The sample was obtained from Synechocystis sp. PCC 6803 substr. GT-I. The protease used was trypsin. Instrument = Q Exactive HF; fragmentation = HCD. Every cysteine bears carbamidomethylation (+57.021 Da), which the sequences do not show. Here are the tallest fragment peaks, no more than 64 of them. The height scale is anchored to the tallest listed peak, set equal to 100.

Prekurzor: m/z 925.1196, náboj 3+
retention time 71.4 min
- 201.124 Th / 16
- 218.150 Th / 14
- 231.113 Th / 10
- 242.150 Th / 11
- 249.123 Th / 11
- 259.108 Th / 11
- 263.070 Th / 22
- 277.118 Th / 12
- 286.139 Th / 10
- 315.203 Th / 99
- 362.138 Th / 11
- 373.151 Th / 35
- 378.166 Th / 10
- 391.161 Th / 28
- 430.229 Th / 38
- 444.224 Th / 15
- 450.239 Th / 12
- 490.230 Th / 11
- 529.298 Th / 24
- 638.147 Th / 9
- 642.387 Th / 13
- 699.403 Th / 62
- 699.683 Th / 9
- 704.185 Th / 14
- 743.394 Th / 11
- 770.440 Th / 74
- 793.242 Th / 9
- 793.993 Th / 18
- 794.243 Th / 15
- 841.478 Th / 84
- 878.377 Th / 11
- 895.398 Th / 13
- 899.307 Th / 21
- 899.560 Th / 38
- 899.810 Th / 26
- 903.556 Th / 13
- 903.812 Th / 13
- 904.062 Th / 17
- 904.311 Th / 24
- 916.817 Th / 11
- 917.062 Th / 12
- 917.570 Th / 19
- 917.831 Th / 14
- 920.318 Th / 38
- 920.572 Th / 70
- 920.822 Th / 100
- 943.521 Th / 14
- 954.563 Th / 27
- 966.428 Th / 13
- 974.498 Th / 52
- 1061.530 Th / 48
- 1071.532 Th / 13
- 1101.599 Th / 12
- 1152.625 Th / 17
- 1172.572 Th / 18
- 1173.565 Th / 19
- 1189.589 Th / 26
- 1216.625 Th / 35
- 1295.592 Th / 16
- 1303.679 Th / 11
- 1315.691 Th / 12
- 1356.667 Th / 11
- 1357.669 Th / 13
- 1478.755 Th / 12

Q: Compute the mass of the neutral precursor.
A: 2772.337 Da, i.e. (m/z − 1.00728) × 3.

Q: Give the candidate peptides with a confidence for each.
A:
* EFNVGYNAASLEYVDM[Oxidation]LAAGIVDPAK - 0.99

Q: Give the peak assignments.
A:
218.150,y2
315.203,y3
430.229,y4
529.298,y5
642.387,y6
699.403,y7
770.440,y8
841.478,y9
954.563,y10
1101.599,y11
1216.625,y12
1315.691,y13
1478.755,y14
277.118,b2
391.161,b3
490.230,b4
895.398,b8
966.428,b9
1295.592,b12
201.124,y2-NH3
1152.625,y12-CH4SO
259.108,b2-H2O
373.151,b3-H2O
249.123,a2
242.150,int. AGI
263.070,int. DM[Oxidation]
362.138,int. VDM[Oxidation]
378.166,int. YVD

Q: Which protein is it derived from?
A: Chaperonin GroEL 1 (groEL1, Q05972), residues 473 to 498.

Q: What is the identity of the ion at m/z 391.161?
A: m/z 391.161 is assigned as b3, that is, the first 3 residues (EFN), charge 1+.